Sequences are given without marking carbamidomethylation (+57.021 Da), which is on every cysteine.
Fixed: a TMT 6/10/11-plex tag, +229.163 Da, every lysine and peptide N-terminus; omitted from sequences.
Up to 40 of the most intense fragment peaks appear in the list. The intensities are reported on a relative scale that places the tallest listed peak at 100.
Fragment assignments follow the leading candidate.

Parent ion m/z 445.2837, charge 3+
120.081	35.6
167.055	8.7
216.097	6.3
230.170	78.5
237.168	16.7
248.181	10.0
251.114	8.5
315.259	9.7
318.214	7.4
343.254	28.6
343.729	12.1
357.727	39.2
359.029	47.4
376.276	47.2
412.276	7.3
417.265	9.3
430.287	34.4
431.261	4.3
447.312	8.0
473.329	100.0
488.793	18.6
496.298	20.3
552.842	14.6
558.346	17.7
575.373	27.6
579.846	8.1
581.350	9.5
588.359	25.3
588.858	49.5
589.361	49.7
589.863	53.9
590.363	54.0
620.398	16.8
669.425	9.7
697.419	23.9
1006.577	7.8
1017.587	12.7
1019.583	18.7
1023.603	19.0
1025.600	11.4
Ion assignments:
* 473.329 = y2
* 230.170 = whole tag
* 376.276 = y1
* 357.727 = b4 2+
* 120.081 = imm F
* 430.287 = b2
* 343.254 = b1
* 697.419 = b4-NH3
* 496.298 = y6 2+
* 558.346 = b3
* 620.398 = y3
* 237.168 = y2 2+
* 315.259 = a1
* 412.276 = b2-H2O
* 216.097 = int SQ
* 431.261 = b5 2+
ID: LSQRFPK
Probability: 99%
Other contenders: n/a
Mods: only the fixed ones
Chemical formula: C56[13C]8H106N14[15N]2O14
Precursor error: +0.7 ppm
Explained intensity: 49%
Bonds covered: 6 of 6
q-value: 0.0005
Source protein: Albumin (ALB, P02768)
Neutral mass: 1332.829 Da

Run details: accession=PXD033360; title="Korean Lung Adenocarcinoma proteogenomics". Sample source (organism): Homo sapiens. Sample conditions: material: lung tissue; clinical group: never-smoker lung adenocarcinoma without EGFR or ALK alteration; extract: tryptic peptides, high-pH reversed-phase fraction, global proteome; fraction: 1. Proteolytic enzyme: trypsin. Data were collected with HCD fragmentation on Q Exactive.